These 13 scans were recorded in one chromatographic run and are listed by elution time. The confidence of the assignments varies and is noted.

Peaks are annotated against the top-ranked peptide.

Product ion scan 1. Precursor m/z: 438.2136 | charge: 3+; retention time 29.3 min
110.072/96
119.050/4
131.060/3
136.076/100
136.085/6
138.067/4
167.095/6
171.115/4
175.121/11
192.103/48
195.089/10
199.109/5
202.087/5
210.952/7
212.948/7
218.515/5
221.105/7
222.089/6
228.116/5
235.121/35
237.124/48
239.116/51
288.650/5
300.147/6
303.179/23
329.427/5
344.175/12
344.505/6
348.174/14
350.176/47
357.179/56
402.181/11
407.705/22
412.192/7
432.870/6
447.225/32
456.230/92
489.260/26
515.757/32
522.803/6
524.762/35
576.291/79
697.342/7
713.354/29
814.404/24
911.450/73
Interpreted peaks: 110.072: imm H | 136.076: imm Y | 171.115: internal-PT-CO | 175.121: y1 | 199.109: internal-PT | 221.105: internal-TH-H2O | 235.121: internal-HP | 237.124: a2 | 239.116: internal-TH | 288.650: y4^2 | 303.179: y2 | 348.174: y5-H2O^2 | 350.176: y8^3 | 357.179: y5^2 | 402.181: b3 | 407.705: y6^2 | 447.225: y7-H2O^2 | 456.230: y7^2 | 489.260: y3 | 515.757: y8-H2O^2 | 524.762: y8^2 | 576.291: y4 | 713.354: y5 | 814.404: y6 | 911.450: y7
Leading candidate: YTHPTHSWQR
Chance of being right: 99%
Chemical formula: C59H81N19O16; Precursor error: +6.2 ppm; Source protein: Sialidase-2 (NEU2, Q9Y3R4); Location: 295-304

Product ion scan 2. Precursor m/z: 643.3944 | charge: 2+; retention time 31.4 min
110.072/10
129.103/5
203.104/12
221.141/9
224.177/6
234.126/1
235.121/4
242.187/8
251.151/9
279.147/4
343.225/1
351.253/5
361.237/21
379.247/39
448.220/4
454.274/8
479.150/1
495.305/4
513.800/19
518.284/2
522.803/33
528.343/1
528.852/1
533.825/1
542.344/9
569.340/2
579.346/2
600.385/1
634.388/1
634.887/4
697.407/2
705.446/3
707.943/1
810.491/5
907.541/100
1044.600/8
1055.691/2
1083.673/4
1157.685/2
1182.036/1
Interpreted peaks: 110.072: imm H | 203.104: y2 | 224.177: b2-H2O | 235.121: internal-HP | 242.187: b2 | 251.151: internal-LH | 351.253: a3 | 361.237: b3-H2O | 379.247: b3 | 454.274: y8^2 | 495.305: internal-PIQR | 513.800: y9-H2O^2 | 522.803: y9^2 | 542.344: b9^2 | 569.340: y5 | 579.346: y10^2 | 634.388: precursor-H2O^2 | 697.407: y6 | 705.446: internal-PIQRPI | 810.491: y7 | 907.541: y8 | 1044.600: y9 | 1157.685: y10
Leading candidate: KLHPIQRPIPS
Chance of being right: 99%
Chemical formula: C59H100N18O14; Precursor error: +5.9 ppm; Source protein: Sialidase-2 (NEU2, Q9Y3R4); Location: 183-193

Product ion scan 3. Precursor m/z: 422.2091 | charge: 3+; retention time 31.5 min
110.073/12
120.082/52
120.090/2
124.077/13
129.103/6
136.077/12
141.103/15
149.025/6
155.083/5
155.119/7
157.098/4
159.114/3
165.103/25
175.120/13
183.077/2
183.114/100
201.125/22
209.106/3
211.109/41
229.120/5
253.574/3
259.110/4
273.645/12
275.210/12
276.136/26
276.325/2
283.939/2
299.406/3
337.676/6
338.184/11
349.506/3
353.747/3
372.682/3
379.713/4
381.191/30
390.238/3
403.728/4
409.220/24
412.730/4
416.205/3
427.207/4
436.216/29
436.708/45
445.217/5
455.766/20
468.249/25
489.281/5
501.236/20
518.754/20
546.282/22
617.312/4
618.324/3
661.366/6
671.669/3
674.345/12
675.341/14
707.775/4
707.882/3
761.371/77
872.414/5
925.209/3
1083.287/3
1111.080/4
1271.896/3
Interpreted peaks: 110.073: imm H | 120.082: imm F | 136.077: imm Y | 175.120: y1 | 201.125: a2 | 209.106: internal-AH | 211.109: b2-H2O | 229.120: b2 | 273.645: y4^2 | 276.136: internal-FQ | 337.676: y6^2 | 338.184: y2 | 372.682: y7-NH3^2 | 381.191: y7^2 | 409.220: y3 | 416.205: precursor-H2O^3 | 436.216: y8-H2O^2 | 436.708: y8-NH3^2 | 445.217: y8^2 | 518.754: y9^2 | 546.282: y4 | 617.312: y5 | 674.345: y6 | 761.371: y7 | 872.414: y8-NH3
Leading candidate: [+42.0106]-SVFQSGAHAYR
Chance of being right: 99%
Chemical formula: C56H81N17O17; Precursor error: +4.6 ppm; Source protein: Sialidase-2 (NEU2, Q9Y3R4); Location: 11-21

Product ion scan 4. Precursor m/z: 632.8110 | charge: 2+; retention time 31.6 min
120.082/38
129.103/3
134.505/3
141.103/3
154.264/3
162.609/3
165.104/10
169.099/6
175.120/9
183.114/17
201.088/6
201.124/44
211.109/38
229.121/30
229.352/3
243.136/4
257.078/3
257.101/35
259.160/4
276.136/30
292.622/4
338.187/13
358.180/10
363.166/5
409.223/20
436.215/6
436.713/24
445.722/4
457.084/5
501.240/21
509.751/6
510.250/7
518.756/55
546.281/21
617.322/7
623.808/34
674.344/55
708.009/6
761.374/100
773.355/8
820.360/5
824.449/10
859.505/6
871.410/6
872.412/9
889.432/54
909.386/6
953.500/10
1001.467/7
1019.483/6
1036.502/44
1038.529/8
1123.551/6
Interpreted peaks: 120.082: imm F | 175.120: y1 | 201.124: a2 | 211.109: b2-H2O | 229.121: b2 | 276.136: internal-FQ | 338.187: y2 | 358.180: b3-H2O | 409.223: y3 | 436.215: y8-H2O^2 | 436.713: y8-NH3^2 | 509.751: y9-H2O^2 | 510.250: y9-H2O^2 isotope | 518.756: y9^2 | 546.281: y4 | 617.322: y5 | 623.808: precursor-H2O^2 | 674.344: y6 | 761.374: y7 | 872.412: y8-NH3 | 889.432: y8 | 1019.483: y9-NH3 | 1036.502: y9
Leading candidate: [+42.0106]-SVFQSGAHAYR
Chance of being right: 99%
Chemical formula: C56H81N17O17; Precursor error: +6.2 ppm; Source protein: Sialidase-2 (NEU2, Q9Y3R4); Location: 11-21

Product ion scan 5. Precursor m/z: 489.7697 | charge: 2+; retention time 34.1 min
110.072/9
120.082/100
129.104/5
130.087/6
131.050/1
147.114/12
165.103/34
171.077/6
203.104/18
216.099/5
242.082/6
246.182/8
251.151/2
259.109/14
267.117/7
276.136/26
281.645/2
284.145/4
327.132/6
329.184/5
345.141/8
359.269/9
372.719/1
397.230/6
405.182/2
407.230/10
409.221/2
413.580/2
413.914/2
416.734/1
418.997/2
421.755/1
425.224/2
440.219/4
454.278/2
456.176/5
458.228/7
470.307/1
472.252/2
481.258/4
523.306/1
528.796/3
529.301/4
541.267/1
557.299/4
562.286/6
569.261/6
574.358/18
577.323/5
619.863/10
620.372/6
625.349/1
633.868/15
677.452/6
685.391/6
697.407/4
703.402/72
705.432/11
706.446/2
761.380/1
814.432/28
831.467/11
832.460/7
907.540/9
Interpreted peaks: 120.082: imm F | 129.104: y1-H2O | 130.087: y1-NH3 | 147.114: y1 | 216.099: internal-SQ | 246.182: y2 | 259.109: b2-NH3 | 276.136: b2 | 327.132: internal-QES-H2O | 329.184: internal-SQL | 345.141: internal-QES | 359.269: y3 | 405.182: b3 | 407.230: y7-H2O^2 | 458.228: internal-ESQL | 481.258: precursor-NH3^2 | 574.358: y5 | 685.391: y6-H2O | 703.402: y6 | 814.432: y7-NH3 | 831.467: y7
Leading candidate: FQESQLVK
Chance of being right: 99%
Chemical formula: C44H71N11O14; Precursor error: +6.8 ppm; Source protein: Sialidase-2 (NEU2, Q9Y3R4); Location: 255-262

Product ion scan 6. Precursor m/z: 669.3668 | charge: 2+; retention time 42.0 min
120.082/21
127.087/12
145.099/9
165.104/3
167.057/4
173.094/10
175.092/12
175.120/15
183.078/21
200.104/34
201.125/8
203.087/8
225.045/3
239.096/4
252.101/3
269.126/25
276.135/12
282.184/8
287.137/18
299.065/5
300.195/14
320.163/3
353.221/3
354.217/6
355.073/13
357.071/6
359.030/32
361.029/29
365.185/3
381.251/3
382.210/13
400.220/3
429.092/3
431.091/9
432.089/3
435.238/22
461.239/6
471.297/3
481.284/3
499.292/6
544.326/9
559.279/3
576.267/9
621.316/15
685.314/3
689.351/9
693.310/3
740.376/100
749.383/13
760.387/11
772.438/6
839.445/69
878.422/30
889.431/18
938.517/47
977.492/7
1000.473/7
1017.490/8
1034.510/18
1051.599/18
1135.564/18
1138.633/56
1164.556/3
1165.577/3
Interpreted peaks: 175.120: y1 | 282.184: internal-SLV-H2O | 300.195: internal-SLV | 740.376: y6 | 839.445: y7 | 938.517: y8 | 1051.599: y9 | 1138.633: y10
Leading candidate: [+43.0058]-RSLVVPAYAYR
Chance of being right: 90%
Chemical formula: C61H96N18O16; Precursor error: -4.6 ppm; Source protein: Sialidase-2 (NEU2, Q9Y3R4); Location: 172-182

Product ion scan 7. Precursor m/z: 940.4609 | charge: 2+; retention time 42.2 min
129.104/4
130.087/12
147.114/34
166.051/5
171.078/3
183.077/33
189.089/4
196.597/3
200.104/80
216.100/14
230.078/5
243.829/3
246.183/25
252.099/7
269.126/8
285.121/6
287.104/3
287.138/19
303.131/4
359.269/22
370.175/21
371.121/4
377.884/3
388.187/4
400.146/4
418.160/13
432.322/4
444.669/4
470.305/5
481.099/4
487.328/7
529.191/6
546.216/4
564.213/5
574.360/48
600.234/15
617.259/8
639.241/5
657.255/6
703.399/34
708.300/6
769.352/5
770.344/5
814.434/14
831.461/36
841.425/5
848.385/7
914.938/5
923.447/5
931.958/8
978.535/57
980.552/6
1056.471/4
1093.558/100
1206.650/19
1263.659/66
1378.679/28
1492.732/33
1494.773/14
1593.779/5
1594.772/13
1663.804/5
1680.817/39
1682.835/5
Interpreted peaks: 129.104: y1-H2O | 130.087: y1-NH3 | 147.114: y1 | 171.078: internal-ST-H2O | 183.077: b2-NH3 | 189.089: internal-ST | 200.104: b2 | 216.100: internal-QS | 230.078: internal-ND | 246.183: y2 | 269.126: b3-H2O | 285.121: internal-STN-H2O | 287.138: b3 | 303.131: internal-STN | 359.269: y3 | 370.175: b4-H2O | 388.187: b4 | 418.160: internal-STND | 470.305: y4-NH3 | 487.328: y4 | 574.360: y5 | 600.234: b6-NH3 | 617.259: b6 | 657.255: b7-NH3 | 703.399: y6 | 769.352: b8-H2O | 770.344: b8-NH3 | 814.434: y7-NH3 | 831.461: y7 | 931.958: precursor-NH3^2 | 978.535: y8 | 1093.558: y9 | 1206.650: y10 | 1263.659: y11 | 1378.679: y12 | 1492.732: y13 | 1593.779: y14 | 1663.804: y15-NH3 | 1680.817: y15
Leading candidate: AQSTNDGLDFQESQLVK
Chance of being right: 99%
Chemical formula: C79H126N22O31; Precursor error: +6.0 ppm; Source protein: Sialidase-2 (NEU2, Q9Y3R4); Location: 246-262

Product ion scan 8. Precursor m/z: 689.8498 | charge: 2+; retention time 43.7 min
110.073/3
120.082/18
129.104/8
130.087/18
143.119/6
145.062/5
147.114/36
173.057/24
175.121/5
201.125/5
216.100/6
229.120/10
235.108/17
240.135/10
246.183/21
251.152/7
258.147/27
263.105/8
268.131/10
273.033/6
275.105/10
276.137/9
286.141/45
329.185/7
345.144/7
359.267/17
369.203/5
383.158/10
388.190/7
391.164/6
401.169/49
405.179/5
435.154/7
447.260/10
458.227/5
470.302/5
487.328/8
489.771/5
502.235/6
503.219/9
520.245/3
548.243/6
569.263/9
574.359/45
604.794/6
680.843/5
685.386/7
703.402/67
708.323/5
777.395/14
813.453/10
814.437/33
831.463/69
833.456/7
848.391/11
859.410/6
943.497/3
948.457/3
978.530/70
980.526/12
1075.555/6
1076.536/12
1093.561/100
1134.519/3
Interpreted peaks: 120.082: imm F | 129.104: y1-H2O | 130.087: y1-NH3 | 145.062: a2 | 147.114: y1 | 173.057: b2 | 201.125: internal-LD-CO | 216.100: internal-SQ | 229.120: internal-LD | 235.108: internal-DF-CO | 246.183: y2 | 258.147: a3 | 263.105: internal-DF | 268.131: b3-H2O | 276.137: internal-FQ | 286.141: b3 | 329.185: internal-SQL | 345.144: internal-QES | 359.267: y3 | 383.158: b4-H2O | 391.164: internal-DFQ | 401.169: b4 | 405.179: internal-FQE | 458.227: internal-ESQL | 470.302: y4-NH3 | 487.328: y4 | 489.771: y8^2 | 520.245: a5 | 548.243: b5 | 574.359: y5 | 680.843: precursor-H2O^2 | 685.386: y6-H2O | 703.402: y6 | 813.453: y7-H2O | 814.437: y7-NH3 | 831.463: y7 | 978.530: y8 | 1075.555: y9-H2O | 1076.536: y9-NH3 | 1093.561: y9
Leading candidate: DGLDFQESQLVK
Chance of being right: 99%
Chemical formula: C60H95N15O22; Precursor error: +5.4 ppm; Source protein: Sialidase-2 (NEU2, Q9Y3R4); Location: 251-262

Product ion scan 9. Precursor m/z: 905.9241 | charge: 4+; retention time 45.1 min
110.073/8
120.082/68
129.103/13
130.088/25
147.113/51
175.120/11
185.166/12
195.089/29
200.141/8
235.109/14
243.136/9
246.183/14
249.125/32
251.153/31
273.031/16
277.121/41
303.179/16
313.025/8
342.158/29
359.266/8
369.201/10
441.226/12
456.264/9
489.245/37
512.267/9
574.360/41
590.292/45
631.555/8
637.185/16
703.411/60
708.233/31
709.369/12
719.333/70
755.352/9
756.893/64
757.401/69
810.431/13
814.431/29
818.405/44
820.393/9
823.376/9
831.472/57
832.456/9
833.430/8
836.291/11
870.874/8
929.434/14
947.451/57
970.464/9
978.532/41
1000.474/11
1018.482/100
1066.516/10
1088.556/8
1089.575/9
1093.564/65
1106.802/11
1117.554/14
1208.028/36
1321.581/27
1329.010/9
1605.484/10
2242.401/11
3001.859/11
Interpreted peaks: 110.073: imm H | 120.082: imm F | 175.120: y1 | 303.179: y2 | 342.158: internal-GHF | 441.226: internal-GHFV | 489.245: y4 | 590.292: y5 | 719.333: y6 | 818.405: y7 | 929.434: y8-H2O | 947.451: y8 | 1000.474: y9-H2O | 1018.482: y9 | 1117.554: b9
Leading candidate: HDHGRTWARGHFVAQ[+0.9840]DTLEC[+57.0215]QVAEVETGEQR
Chance of being right: 45%
Other possibilities: HDHGRTWARGHFVAQDTLEC[+57.0215]Q[+0.9840]VAEVETGEQR (confidence 25%); HDHGRTWARGHFVAQDTLEC[+57.0215]QVAEVETGEQR via the M+1 peak (confidence 20%)
Source protein: Sialidase-2 (NEU2, Q9Y3R4); Location: 200-230

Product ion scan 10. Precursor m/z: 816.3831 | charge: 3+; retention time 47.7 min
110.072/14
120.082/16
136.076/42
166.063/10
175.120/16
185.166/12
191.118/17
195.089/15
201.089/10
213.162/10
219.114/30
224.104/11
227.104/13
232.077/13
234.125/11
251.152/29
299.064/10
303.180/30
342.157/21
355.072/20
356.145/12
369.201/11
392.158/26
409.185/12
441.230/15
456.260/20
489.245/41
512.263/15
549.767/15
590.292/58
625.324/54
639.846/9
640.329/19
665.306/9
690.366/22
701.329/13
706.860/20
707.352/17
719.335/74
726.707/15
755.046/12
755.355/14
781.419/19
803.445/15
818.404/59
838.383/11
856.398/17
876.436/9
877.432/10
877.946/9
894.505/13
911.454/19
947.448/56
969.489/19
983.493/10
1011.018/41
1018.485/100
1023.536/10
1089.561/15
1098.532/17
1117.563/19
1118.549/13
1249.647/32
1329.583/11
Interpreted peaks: 110.072: imm H | 120.082: imm F | 175.120: y1 | 303.180: y2 | 489.245: y4 | 590.292: y5 | 665.306: b11^2 | 701.329: y6-H2O | 719.335: y6 | 818.404: y7 | 947.448: y8 | 1018.485: y9 | 1117.563: y10
Leading candidate: HFVAQDTLEC[+57.0215]QVAEVETGEQR via the M+1 peak
Chance of being right: 80%
Other possibilities: HFVAQDTLEC[+57.0215]Q[+0.9840]VAEVETGEQR (confidence 5%); HFVAQ[+0.9840]DTLEC[+57.0215]QVAEVETGEQR (confidence 5%)
Source protein: Sialidase-2 (NEU2, Q9Y3R4); Location: 210-230

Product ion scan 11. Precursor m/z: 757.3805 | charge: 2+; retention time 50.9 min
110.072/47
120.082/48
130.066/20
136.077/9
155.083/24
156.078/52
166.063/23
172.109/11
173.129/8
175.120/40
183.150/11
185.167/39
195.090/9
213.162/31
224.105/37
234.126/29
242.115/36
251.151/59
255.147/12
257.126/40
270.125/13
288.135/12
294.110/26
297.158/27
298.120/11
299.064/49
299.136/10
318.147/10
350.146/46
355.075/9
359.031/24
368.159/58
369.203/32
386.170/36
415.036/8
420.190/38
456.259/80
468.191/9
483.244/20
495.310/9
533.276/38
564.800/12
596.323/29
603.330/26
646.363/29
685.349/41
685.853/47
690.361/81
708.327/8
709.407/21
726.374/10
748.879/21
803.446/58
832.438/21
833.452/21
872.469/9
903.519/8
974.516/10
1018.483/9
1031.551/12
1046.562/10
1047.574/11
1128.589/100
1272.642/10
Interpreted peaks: 110.072: imm H | 136.077: imm Y | 156.078: y1 | 224.105: b3-H2O | 242.115: b3 | 257.126: y2 | 297.158: internal-PAQ | 299.136: b4 | 368.159: b5-H2O | 386.170: b5 | 420.190: y3 | 533.276: y4 | 564.800: y9^2 | 596.323: internal-PAQWL | 646.363: y5 | 685.349: y12^2 | 685.853: y12^2 isotope | 709.407: internal-PAQWLL | 832.438: y6 | 1128.589: y9 | 1272.642: y11
Leading candidate: SGPGSPAQWLLYTH
Chance of being right: 99%
Chemical formula: C70H100N18O20; Precursor error: +6.8 ppm; Source protein: Sialidase-2 (NEU2, Q9Y3R4); Location: 284-297

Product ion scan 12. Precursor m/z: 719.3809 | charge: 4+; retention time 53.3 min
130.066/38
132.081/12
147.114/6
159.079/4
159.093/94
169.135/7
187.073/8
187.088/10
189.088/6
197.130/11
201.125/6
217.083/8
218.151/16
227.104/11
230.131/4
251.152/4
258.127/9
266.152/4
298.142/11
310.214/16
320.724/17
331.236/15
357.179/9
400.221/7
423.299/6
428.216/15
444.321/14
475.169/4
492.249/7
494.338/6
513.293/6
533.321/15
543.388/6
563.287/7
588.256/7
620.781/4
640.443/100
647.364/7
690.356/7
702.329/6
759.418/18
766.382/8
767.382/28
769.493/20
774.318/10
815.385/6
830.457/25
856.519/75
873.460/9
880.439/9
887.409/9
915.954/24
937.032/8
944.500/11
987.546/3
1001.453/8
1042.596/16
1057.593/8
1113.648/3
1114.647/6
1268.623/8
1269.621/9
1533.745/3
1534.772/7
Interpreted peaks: 147.114: y1 | 159.093: imm W | 169.135: internal-PV-CO | 187.073: internal-AD | 189.088: internal-SE-CO | 197.130: internal-PV | 201.125: y2-NH3 | 217.083: internal-SE | 218.151: y2 | 227.104: internal-PE | 230.131: internal-AW-CO | 258.127: internal-AW | 266.152: internal-PPA | 298.142: internal-APE | 310.214: internal-PVL | 320.724: y6^2 | 331.236: y3 | 357.179: internal-ADLG | 423.299: internal-PVLL | 444.321: y4 | 492.249: internal-PPAPE | 494.338: internal-PVLLA | 513.293: y9-NH3^2 | 543.388: y5 | 563.287: internal-PPAPEA | 640.443: y6 | 759.418: b14-H2O^2 | 769.493: y7 | 830.457: y23^3 | 856.519: y8 | 1042.596: y9 | 1113.648: y10
Leading candidate: [+43.0058]-RADLGAYLNPRPPAPEAWSEPVLLAK
Chance of being right: 90%
Chemical formula: C131H204N36O37; Precursor error: -8.5 ppm; Source protein: Sialidase-2 (NEU2, Q9Y3R4); Location: 304-329

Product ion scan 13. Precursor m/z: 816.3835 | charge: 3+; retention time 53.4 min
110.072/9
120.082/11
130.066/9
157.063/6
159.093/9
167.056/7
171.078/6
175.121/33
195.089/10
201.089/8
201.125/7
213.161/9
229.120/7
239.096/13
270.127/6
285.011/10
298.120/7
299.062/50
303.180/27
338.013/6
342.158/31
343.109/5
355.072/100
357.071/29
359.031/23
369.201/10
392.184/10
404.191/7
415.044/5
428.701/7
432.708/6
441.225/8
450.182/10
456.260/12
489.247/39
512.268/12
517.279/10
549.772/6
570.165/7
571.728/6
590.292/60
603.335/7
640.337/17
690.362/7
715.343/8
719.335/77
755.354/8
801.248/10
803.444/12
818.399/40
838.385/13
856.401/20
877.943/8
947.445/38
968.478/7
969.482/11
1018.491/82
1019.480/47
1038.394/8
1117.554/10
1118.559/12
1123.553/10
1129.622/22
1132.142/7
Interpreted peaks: 110.072: imm H | 120.082: imm F | 175.121: y1 | 303.180: y2 | 489.247: y4 | 590.292: y5 | 719.335: y6 | 818.399: y7 | 856.401: b15-NH3^2 | 947.445: y8 | 1018.491: y9 | 1117.554: y10 | 1118.559: y10 isotope
Leading candidate: HFVAQDTLEC[+57.0215]Q[+0.9840]VAEVETGEQR
Chance of being right: 30%
Other possibilities: HFVAQDTLEC[+57.0215]QVAEVETGEQR via the M+1 peak (confidence 30%); HFVAQ[+0.9840]DTLEC[+57.0215]QVAEVETGEQR (confidence 25%)
Source protein: Sialidase-2 (NEU2, Q9Y3R4); Location: 210-230

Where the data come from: The sample was taken from Homo sapiens. Precursors were fragmented using HCD.